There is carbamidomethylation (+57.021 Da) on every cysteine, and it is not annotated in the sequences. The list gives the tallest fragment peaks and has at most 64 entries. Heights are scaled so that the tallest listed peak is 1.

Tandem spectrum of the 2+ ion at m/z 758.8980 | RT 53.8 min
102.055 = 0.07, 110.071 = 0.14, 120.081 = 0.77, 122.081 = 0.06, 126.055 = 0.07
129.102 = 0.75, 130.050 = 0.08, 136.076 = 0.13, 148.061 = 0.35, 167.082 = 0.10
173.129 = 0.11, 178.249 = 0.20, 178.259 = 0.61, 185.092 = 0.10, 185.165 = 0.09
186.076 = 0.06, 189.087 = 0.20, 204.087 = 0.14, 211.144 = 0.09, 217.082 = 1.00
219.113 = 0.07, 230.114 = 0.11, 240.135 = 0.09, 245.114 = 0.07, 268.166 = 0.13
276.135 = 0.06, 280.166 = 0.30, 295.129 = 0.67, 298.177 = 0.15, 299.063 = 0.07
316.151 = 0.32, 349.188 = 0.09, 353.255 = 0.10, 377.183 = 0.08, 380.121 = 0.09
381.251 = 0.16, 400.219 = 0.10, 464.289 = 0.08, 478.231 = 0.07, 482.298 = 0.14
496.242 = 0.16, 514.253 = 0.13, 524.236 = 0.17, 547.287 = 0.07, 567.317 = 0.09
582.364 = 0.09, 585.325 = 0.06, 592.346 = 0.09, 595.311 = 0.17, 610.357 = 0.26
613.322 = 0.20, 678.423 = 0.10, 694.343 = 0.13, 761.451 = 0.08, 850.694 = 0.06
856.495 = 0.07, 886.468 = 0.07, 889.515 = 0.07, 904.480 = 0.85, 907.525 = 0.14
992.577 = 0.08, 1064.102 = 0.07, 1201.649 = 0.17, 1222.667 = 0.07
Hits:
- SEVPSLPLGLTGAFE (confidence 0.99)
Molecular formula: C69H109N15O23
Bonds covered: 7 of 14
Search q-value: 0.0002
From protein: ATP-dependent RNA helicase DDX18 (DDX18, Q9NVP1)
Location: 161-175
Precursor neutral mass: 1515.781 Da
Explained peaks: 217.08 is b2; 904.48 is y9; 120.08 is F immonium; 295.13 is y2; 148.06 is y1; 316.15 is b3; 280.17 is internal-PSL-H2O; 613.32 is b6; 189.09 is a2; 524.24 is y5; 1201.65 is y12; 595.31 is b6-H2O; 381.25 is internal-LPLG; 298.18 is internal-PSL; 482.30 is internal-PLGLT; 268.17 is internal-PLG; 694.34 is y7; 230.11 is internal-TGA; 185.09 is internal-PS; 167.08 is internal-PS-H2O; 211.14 is internal-LP; 130.05 is y1-H2O; 377.18 is internal-TGAF; 102.06 is E immonium; 1222.67 is b13; 886.47 is y9-H2O; 219.11 is internal-AF; 276.14 is internal-GAF; 585.33 is a6

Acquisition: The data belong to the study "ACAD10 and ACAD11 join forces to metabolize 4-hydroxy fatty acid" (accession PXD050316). organism=Homo sapiens. Protease: Glu-C. MS/MS on Orbitrap Fusion Lumos, fragmentation by HCD.